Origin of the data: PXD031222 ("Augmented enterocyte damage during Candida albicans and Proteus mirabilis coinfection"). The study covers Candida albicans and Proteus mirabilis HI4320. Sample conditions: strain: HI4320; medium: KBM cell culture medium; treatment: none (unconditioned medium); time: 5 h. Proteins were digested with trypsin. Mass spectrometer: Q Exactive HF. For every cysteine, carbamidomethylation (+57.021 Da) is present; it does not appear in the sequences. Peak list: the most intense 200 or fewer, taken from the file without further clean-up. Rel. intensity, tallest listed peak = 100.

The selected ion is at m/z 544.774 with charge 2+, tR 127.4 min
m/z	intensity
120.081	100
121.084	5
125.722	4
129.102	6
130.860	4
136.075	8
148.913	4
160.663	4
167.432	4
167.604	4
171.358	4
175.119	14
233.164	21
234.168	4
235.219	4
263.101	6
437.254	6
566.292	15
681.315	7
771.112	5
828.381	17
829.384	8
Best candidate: FLFDEYVR
How sure: confident, 99%
Calculated monoisotopic mass: 1087.5338 Da | Share of listed intensity explained: 83% | Cleavages seen: 5 of 7 | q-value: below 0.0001 | Taxon: Proteus mirabilis | Neutral mass: 1087.533 Da
Matched peaks: immonium F at 120.081; immonium F M+1 at 121.084; immonium Y at 136.075; y1 at 175.119; a2 at 233.164; a2 M+1 at 234.168; int(FD) at 263.101; y3 at 437.254; y4 at 566.292; y5 at 681.315; y6 at 828.381; y6 M+1 at 829.384